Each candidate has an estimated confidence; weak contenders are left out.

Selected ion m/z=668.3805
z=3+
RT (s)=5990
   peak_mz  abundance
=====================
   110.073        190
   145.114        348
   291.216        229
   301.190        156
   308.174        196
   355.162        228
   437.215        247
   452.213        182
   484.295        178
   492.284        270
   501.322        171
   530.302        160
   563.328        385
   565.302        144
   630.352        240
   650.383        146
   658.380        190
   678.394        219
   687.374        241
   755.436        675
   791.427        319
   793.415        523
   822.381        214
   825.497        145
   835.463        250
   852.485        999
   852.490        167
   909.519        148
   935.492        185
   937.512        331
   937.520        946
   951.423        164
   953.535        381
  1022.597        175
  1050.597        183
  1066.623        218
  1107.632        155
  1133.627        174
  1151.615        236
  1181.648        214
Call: [iTRAQ4plex]-YEIK[iTRAQ4plex]DITPPQEIIR
Match confidence: 0.99
Modified residues: an iTRAQ 4-plex tag on the N-terminus and an iTRAQ 4-plex tag on K4
Monoisotopic mass: 2002.1343 Da
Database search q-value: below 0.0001
Residues the ladder does not order: I3-K4, Q10-R14
What each peak is:
658.380,y_5
755.436,y_6
852.490,y_7
953.535,y_8
1066.623,y_9
1181.648,y_10
308.174,b_1
437.215,b_2
937.520,b_5
1050.597,b_6
835.463,y_7-17
1133.627,b_7-18
793.415,b_11-17^2
909.519,a_5
355.162,internal-PQE
452.213,internal-PPQE
630.352,internal-EIK[iTRAQ4plex]D

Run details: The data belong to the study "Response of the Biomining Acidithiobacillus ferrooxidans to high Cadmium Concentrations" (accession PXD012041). Sample: Acidithiobacillus ferrooxidans ATCC 53993. Experimental condition: strain: ATCC 53993; material: cells; itraq mix: control (114), adapted to 100 mM CdSO4 (115), 60 min shock in 75 mM CdSO4 (116). The peptides result from digestion with trypsin. Spectra were acquired on TripleTOF 5600.